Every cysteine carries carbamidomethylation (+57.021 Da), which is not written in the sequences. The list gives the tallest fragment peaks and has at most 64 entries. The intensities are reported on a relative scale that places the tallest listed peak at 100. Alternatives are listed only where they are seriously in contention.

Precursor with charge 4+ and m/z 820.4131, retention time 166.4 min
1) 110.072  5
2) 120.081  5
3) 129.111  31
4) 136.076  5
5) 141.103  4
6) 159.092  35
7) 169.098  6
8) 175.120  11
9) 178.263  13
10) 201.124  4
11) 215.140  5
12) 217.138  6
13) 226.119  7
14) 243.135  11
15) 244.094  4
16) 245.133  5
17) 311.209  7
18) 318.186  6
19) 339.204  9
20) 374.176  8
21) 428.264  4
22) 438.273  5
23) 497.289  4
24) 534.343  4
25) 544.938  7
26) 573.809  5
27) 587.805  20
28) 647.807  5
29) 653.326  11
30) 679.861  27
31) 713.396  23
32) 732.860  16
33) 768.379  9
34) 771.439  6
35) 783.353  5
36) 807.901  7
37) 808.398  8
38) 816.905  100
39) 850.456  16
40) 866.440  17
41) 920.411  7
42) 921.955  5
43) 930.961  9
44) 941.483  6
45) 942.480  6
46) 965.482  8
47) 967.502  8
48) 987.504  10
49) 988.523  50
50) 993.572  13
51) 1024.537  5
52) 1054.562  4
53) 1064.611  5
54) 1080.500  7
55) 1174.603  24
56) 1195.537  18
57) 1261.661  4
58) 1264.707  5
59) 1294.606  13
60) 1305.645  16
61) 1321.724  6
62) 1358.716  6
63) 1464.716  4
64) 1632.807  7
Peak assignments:
175.120 y1 +R
713.396 y6
850.456 y7 +H
965.482 y8 +D
1195.537 y10 +DD
1294.606 y11 +V
647.807 y11^2
1464.716 y13 +GL
732.860 y13^2
768.379 y14^2 +A
1632.807 y15 +P
816.905 y15^2
544.938 y15^3
866.440 y16^2 +V
930.961 y17^2 +E
987.504 y18^2 +I
534.343 b5
988.523 b10
1174.603 b11 +W
587.805 b11^2
1305.645 b12 +M
653.326 b12^2
807.901 y15-18^2
808.398 y15-17^2
921.955 y17-18^2
141.103 internal PA-28
169.098 internal PA
215.140 internal IE-28
217.138 internal MI-28
226.119 internal PAG
243.135 internal IE
245.133 internal MI
339.204 internal PAGL
374.176 internal MIE
438.273 internal PAGLV
110.072 H immonium
159.092 W immonium
Peptide candidates:
1. LAVHLNGDPAWMIEVPAGLVDDDHPEQAIR (almost certain, 99%)
Elemental formula: C145H224N40O45S
Error: +1.3 ppm
Matched intensity: 72%
Backbone bonds with an ion: 15 of 29
Protein: GDP-mannose pyrophosphatase (RHE_CH01485, Q2KA48)
Location: 71-100
Taxon: Rhizobium etli
Observed mass: 3277.623 Da
Order taken from the database: L1-L5, N6-A10, G18-L19, P25-I29

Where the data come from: The sample was prepared from Rhizobium etli CFN 42. Sample details: strain: CFN42; material: free-living cells; setting: free-living culture; time: 6 h growth; medium: minimal medium with ammonium chloride and succinate. The protease used was trypsin. These are HCD spectra acquired on LTQ.